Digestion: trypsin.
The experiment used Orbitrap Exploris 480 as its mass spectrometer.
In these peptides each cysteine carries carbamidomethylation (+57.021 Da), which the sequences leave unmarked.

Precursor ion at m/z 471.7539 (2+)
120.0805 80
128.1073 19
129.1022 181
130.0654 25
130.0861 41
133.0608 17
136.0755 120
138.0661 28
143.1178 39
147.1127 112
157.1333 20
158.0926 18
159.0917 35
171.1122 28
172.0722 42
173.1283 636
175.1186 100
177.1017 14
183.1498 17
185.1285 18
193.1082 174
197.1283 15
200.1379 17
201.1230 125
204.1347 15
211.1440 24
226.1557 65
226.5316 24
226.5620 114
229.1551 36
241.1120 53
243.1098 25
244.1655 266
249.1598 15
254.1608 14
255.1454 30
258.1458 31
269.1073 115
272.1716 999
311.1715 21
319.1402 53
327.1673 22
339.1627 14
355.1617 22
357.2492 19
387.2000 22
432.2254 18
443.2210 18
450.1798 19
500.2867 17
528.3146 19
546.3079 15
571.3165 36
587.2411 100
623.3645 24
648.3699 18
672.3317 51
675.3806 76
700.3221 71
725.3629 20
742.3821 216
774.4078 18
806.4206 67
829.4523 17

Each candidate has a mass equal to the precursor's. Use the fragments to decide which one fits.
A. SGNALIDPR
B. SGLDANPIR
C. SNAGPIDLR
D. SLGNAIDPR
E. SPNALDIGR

Answer: D, SLGNAIDPR. How many b and y ions match? 5 for A, 2 for B, 1 for C, 9 for D and 1 for E.

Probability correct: 99%
Fragment assignments: [(272.1716, "y2"), (173.1283, "a2"), (742.3821, "y7"), (201.1230, "b2"), (175.1186, "y1"), (172.0722, "GN internal"), (143.1178, "LG-CO internal"), (571.3165, "y5"), (258.1458, "b3"), (255.1454, "y2-NH3"), (171.1122, "LG internal"), (243.1098, "GNA internal"), (355.1617, "b4-NH3"), (387.2000, "y3"), (157.1333, "AI-CO internal"), (725.3629, "y7-NH3"), (185.1285, "AI internal"), (158.0926, "y1-NH3"), (443.2210, "b5"), (500.2867, "y4"), (254.1608, "y2-H2O")]
Apparently also in the isolation window: HMFGNLPK (2+, m/z 472.24): y1 147.1127, y2 244.1655, b2 269.1073, y3 357.2492, y5 528.3146, b5 587.2411, y6 675.3806, b6 700.3221, y7 806.4206